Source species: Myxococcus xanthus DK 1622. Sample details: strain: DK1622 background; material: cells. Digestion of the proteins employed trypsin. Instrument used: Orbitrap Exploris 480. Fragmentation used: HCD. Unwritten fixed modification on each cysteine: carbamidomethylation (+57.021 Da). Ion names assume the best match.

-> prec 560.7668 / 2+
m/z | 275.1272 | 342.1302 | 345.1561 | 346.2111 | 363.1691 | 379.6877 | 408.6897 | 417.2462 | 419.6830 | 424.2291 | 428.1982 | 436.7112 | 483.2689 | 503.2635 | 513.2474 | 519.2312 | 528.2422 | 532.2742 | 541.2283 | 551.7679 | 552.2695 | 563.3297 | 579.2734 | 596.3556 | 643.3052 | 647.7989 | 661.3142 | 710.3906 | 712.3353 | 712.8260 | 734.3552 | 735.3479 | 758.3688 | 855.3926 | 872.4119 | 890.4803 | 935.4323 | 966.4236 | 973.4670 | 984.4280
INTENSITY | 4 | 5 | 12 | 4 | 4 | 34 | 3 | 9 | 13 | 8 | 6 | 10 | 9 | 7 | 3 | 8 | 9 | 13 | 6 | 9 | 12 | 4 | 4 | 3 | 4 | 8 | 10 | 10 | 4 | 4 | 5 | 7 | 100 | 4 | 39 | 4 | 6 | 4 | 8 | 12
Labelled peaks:
y3 +QAK: 346.2111
y4 +A: 417.2462
y5 +D: 532.2742
y6 +E: 661.3142
y7 +P: 758.3688
y7 2+: 379.6877
y8 +N: 872.4119
y8 2+: 436.7112
y9 +T: 973.4670
b3 +FTN: 363.1691
y6-H2O: 643.3052
y8-NH3: 855.3926
y8-NH3 2+: 428.1982
b3-H2O: 345.1561
precursor-H2O 2+: 551.7679
int(PED): 342.1302
int(PEDAQ): 541.2283
precursor-H2O 2+ M+1: 552.2695
ID: FTNPEDAQAK
How sure: very strong
Also possible: nothing close
Molecular formula: C48H73N13O18; Theoretical neutral mass: 1119.5197 Da; Bond coverage: 7 of 9; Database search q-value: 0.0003; From protein: NifU family protein (MXAN_6021, Q1CZL7); Protein positions: 32-41; Cleavage: one end was not made by the enzyme; Residues the ladder does not order: Q8-K10